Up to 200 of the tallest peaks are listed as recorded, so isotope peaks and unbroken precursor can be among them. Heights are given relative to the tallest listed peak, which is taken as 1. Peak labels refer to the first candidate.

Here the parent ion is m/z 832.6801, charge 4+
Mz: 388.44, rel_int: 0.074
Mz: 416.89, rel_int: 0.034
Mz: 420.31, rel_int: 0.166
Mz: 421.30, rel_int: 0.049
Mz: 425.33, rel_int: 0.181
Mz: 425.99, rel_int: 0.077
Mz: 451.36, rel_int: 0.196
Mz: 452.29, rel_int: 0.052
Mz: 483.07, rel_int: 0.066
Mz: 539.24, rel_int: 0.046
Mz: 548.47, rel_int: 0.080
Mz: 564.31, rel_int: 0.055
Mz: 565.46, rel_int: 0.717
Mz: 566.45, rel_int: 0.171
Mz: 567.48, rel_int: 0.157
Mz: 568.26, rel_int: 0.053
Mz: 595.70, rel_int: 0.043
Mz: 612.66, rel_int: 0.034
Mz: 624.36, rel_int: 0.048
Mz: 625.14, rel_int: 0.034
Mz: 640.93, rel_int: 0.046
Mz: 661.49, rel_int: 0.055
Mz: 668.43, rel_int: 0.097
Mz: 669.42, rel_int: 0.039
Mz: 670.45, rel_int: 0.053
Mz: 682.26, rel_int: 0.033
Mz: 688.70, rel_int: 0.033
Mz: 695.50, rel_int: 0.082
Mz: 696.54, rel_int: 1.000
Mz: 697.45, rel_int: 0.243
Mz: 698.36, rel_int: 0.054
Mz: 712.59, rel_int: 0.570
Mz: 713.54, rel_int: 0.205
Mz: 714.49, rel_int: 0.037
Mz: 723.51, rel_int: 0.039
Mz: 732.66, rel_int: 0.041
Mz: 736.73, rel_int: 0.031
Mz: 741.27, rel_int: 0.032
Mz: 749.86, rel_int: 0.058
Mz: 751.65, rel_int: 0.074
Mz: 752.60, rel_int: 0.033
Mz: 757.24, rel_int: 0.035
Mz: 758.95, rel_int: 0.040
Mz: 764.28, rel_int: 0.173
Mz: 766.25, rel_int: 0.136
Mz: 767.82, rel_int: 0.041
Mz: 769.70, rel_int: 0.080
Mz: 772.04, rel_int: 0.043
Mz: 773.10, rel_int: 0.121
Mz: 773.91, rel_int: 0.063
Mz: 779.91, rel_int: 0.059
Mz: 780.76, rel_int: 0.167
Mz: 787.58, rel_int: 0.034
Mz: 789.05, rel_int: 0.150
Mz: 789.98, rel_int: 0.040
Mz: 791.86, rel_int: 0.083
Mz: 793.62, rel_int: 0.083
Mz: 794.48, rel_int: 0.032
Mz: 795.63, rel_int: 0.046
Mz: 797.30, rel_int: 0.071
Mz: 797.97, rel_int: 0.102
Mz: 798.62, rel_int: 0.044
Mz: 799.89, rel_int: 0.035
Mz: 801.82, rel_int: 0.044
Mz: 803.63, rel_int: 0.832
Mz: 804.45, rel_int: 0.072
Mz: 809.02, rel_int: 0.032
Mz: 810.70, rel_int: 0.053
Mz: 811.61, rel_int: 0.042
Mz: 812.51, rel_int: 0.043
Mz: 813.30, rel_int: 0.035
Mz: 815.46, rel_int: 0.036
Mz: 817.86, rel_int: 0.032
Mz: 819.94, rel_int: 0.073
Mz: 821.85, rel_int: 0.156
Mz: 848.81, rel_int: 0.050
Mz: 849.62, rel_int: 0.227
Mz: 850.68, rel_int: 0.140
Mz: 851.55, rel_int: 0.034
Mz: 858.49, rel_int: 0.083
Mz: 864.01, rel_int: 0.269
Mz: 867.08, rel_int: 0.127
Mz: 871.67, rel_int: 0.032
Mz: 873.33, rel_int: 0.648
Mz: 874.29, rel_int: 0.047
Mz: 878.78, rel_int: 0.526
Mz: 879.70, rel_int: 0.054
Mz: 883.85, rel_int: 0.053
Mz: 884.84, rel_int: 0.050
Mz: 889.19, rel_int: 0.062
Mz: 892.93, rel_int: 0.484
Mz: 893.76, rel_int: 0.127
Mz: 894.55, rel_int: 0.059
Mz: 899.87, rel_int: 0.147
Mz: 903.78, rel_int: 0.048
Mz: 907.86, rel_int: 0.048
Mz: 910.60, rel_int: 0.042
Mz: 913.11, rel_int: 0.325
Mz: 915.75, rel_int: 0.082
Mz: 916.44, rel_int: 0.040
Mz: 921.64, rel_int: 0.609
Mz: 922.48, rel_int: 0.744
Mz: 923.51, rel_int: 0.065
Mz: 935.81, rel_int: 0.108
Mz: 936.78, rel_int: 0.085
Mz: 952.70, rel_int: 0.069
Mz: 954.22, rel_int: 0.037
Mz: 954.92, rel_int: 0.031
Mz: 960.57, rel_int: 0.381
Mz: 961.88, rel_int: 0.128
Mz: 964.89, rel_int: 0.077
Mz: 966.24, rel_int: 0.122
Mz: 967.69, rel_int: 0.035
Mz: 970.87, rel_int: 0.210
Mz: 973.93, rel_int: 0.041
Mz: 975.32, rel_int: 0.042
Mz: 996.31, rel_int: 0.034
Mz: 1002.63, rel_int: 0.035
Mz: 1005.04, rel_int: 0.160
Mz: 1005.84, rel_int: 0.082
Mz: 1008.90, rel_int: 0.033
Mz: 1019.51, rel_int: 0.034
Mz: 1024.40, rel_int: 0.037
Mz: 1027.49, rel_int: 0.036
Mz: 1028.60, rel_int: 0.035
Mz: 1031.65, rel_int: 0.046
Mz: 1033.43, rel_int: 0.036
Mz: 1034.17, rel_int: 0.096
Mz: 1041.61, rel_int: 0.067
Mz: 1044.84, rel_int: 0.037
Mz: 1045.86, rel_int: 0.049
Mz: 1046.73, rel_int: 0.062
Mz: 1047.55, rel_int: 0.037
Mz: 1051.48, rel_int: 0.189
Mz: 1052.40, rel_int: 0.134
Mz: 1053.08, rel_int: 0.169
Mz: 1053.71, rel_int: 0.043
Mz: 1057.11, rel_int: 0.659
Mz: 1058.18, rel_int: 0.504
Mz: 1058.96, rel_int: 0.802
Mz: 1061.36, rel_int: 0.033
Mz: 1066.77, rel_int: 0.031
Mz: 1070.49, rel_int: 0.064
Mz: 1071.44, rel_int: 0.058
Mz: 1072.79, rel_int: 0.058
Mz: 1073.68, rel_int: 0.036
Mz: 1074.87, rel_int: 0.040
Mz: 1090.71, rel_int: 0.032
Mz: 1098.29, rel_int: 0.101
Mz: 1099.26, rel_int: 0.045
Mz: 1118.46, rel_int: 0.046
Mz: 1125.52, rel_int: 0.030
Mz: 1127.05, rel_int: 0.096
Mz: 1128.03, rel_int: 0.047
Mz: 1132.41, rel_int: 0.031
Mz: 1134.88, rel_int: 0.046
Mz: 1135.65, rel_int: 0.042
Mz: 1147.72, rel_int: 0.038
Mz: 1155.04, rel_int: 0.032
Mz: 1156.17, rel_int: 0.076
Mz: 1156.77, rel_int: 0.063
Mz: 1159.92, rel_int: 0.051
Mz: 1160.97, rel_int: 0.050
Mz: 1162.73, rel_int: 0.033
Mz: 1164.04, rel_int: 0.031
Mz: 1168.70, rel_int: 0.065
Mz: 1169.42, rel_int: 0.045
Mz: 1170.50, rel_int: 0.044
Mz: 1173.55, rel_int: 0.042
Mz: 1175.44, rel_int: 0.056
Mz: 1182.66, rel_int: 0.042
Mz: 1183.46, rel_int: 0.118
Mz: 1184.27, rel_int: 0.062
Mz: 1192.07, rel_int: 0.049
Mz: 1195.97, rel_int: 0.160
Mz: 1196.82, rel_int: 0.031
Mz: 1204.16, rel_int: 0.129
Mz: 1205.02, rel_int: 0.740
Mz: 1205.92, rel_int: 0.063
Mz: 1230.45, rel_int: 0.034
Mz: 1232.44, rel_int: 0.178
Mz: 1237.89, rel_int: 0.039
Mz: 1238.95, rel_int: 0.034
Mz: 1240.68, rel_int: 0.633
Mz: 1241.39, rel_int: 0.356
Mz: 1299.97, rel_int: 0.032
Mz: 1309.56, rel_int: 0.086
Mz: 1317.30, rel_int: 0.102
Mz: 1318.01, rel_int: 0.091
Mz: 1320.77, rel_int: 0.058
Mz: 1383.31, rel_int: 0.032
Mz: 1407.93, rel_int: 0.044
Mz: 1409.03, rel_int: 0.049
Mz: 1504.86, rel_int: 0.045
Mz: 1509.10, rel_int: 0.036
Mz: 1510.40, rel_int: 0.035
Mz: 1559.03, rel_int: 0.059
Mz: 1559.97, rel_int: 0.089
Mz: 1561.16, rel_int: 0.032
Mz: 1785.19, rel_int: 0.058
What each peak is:
420.31 b1
421.30 b1 isotope
425.33 y4²⁺
451.36 y1
452.29 y1 isotope
565.46 y2
566.45 y2 isotope
668.43 a3
695.50 y3-NH3
696.54 b3
697.45 b3 isotope
712.59 y3
713.54 y3 isotope
766.25 y10²⁺
773.10 b11²⁺
789.05 b18³⁺
793.62 b4
794.48 b4 isotope
849.62 y4
850.68 y4 isotope
892.93 y12²⁺
899.87 b13²⁺
1005.04 y14²⁺
1127.05 y16²⁺
1204.16 y18²⁺
1320.77 b9
Best hit: [+304.2071]-DFEPQPGNMSHPRPWLGLDHFNK[+304.2071]
Confidence: very strong, 99%
Not ruled out: -
Modified residues: a TMTpro tag on the N-terminus and a TMTpro tag on K23 | Chemical formula: C139[13C]14H225N37[15N]4O40S | Calculated mass: 3326.6904 Da | Mass error: +0.3 ppm | Protein: Ubiquitin carboxyl-terminal hydrolase 7 (USP7, Q93009) | Location: 1062-1084 | Protein's organism: Homo sapiens | Stretches of unproven order: F2-E3, P6-G7, N8-M9, S10-H11, P12-R13, P14-L18

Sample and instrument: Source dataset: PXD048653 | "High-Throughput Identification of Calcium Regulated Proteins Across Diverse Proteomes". The sample is from Homo sapiens. Sample conditions: strain: HEK293T; material: cell lysate, soluble fraction after heating; treatment: thermal gradient 42-62 °C (PISA). The protein sample was treated with trypsin for digestion. Fragmentation: CID; instrument: Orbitrap Eclipse. Fragments were measured at unit resolution, so match them within 0.5 m/z.